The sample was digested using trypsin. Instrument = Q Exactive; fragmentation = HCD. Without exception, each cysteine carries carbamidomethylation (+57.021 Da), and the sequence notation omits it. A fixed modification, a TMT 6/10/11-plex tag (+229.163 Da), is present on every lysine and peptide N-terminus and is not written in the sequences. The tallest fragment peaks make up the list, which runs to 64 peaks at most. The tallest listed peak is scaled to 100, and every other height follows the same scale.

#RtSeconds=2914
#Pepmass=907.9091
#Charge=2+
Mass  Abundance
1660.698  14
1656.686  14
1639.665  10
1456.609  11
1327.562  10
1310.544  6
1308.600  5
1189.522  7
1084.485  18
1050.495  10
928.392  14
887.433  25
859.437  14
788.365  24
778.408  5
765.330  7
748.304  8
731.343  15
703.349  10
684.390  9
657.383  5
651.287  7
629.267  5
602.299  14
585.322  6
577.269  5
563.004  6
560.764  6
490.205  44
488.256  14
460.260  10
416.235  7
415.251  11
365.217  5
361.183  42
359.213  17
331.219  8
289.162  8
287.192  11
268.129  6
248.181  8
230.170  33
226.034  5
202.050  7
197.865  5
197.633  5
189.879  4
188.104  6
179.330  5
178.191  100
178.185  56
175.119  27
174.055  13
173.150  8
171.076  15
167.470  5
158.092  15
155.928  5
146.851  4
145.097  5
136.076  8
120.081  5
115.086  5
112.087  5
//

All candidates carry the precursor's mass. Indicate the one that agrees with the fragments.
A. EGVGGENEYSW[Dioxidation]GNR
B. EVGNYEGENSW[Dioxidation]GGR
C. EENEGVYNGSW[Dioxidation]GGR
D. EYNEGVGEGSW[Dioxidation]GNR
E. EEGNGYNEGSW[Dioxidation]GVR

C
The b and y ions that match come to 6 for A, 5 for B, 16 for C, 5 for D and 5 for E.

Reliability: 90%
Peak assignments: 175.12 (y1), 289.16 (y3), 651.29 (y6), 765.33 (y7), 928.39 (y8), 1084.49 (y10), 1327.56 (y12), 1456.61 (y13), 359.21 (b1), 488.26 (b2), 602.30 (b3), 731.34 (b4), 788.37 (b5), 887.43 (b6), 1050.50 (b7), 1308.60 (b10), 158.09 (y1-NH3), 490.21 (y4-NH3), 748.30 (y7-NH3), 1310.54 (y12-NH3), 331.22 (a1), 460.26 (a2), 703.35 (a4), 859.44 (a6), 112.09 (R-NH3 immonium), 136.08 (Y immonium), 230.17 (intact tag)